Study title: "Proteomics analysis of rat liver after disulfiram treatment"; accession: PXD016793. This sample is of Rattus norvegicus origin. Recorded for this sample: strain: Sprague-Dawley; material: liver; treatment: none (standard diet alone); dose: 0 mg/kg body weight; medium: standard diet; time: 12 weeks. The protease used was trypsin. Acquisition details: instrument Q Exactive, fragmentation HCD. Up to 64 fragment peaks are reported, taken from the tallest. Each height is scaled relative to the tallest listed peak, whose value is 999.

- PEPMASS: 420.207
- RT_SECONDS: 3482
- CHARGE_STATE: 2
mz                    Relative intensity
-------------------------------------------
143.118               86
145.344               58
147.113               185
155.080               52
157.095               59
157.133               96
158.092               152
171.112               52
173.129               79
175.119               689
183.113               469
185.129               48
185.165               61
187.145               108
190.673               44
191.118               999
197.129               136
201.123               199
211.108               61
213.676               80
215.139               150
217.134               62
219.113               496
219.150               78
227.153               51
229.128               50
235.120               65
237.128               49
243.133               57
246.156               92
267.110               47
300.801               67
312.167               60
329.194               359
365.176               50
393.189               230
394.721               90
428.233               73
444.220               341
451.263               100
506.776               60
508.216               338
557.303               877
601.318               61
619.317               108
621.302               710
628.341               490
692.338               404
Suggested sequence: FALDM(+15.99)AR (near certain)
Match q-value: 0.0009
Organism: Rattus norvegicus
Neutral mass: 838.399 Da
Interpreted peaks: 191.118 [a2], 557.303 [y5-CH4SO], 621.302 [y5], 175.119 [y1], 219.113 [b2], 628.341 [y6-CH4SO], 692.338 [y6], 329.194 [y3-CH4SO], 444.220 [y4-CH4SO], 508.216 [y4], 393.189 [y3], 158.092 [y1-NH3], 157.133 [AL-CO internal], 246.156 [y2], 229.128 [y2-NH3], 185.129 [AL internal]